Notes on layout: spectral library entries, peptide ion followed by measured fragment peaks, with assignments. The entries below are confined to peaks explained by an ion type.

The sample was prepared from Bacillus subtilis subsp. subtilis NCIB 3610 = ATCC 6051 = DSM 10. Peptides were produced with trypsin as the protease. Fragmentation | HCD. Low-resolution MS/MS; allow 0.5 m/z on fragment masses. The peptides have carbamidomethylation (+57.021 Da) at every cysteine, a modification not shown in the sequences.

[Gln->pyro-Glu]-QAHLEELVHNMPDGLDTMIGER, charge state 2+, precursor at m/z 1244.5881
320.1 454 b3
361.1 148 y3
405.1 187 a4
433.2 403 b4
474.4 75 y4
534.1 75 a5
544.1 66 b5-H2O
562.3 509 b5
563.4 65 b5+i
691.2 999 b6
692.2 194 b6+i
706.2 659 y6
707.1 82 y6+i
776.2 144 a7
804.3 883 b7
805.3 205 b7+i
821.2 79 y7
875.4 69 a8
903.3 895 b8
904.4 407 b8+i
991.5 682 y9
992.4 139 y9+i
1012.5 83 a9
1040.4 186 b9
1041.4 88 b9+i
1154.5 379 b10
1155.5 113 b10+i
Certainty: 99%